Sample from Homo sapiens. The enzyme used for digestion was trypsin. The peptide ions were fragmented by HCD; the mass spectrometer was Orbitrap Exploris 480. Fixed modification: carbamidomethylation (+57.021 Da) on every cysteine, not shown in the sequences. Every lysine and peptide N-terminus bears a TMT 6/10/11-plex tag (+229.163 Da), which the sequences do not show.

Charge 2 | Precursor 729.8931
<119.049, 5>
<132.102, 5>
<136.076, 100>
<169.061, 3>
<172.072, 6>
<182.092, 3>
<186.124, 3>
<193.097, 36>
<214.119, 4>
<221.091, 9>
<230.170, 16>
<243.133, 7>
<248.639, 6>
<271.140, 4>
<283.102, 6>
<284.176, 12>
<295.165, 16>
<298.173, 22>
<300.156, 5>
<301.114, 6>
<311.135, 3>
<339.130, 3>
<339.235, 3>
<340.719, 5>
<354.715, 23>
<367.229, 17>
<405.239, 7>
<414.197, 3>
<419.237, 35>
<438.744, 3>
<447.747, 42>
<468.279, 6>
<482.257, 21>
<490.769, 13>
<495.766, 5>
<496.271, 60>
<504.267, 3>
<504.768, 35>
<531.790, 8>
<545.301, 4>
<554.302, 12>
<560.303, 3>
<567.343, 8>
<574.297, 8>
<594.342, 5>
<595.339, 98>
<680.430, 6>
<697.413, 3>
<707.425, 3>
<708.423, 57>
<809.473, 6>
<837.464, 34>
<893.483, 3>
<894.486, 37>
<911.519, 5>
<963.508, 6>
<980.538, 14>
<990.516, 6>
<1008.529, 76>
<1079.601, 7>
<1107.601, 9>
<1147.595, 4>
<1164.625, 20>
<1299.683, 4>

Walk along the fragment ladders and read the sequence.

The precursor m/z of 729.8931 at charge 2+ translates to a neutral mass of 1457.772 Da.

y ions in order from the C-terminus, measured from water plus a proton (19.018):
y1 132.102: +113.084 = L/I
y2 295.165: +163.063 = Y
y 963.508: +668.343 = a stretch of undetermined residues
The last y ion falls 495.27 short of MH+, which corresponds to a mass that would fit E + H, after taking off the terminal +229.16

b series, reading in from the N-terminus, initial value a proton (1.007):
b1 367.229: +366.222 = H with the terminal +229.16
b2 496.271: +129.042 = E
b3 595.339: +99.068 = V
b4 708.423: +113.084 = L/I
b5 837.464: +129.041 = E
b6 894.486: +57.022 = G
b7 1008.529: +114.043 = N
b8 1107.601: +99.072 = V
b9 1164.625: +57.024 = G
Subtracting water and the last b ion from MH+: 276.14 = a mass that would fit L/I + Y

For the matched peptide, HEVLEGNVGYL, the calculated mass is 1457.772 Da. The ladders do not distinguish L from I.

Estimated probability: 99%
Marked peaks:
y_1	132.10
immonium Y	136.08
int(GN)	172.07
int(NV-CO)	186.12
int(GY-CO)	193.10
int(NV)	214.12
int(GY)	221.09
tag ion	230.17
int(LE)	243.13
int(GNV)	271.14
int(EGN-H2O)	283.10
y_2	295.17
int(LEG)	300.16
int(EGN)	301.11
a_1	339.24
b_1	367.23
int(LEGN)	414.20
b_5^2	419.24
b_6-H2O^2	438.74
b_6^2	447.75
a_2	468.28
b_7-H2O^2	495.77
b_2	496.27
b_7^2	504.77
b_8-H2O^2	545.30
b_8^2	554.30
a_3	567.34
b_9-NH3^2	574.30
b_3	595.34
a_4	680.43
b_4	708.42
a_5	809.47
b_5	837.46
b_6	894.49
y_9	963.51
a_7	980.54
b_7-H2O	990.52
b_7	1008.53
a_8	1079.60
b_8	1107.60
b_9-NH3	1147.60
b_9	1164.63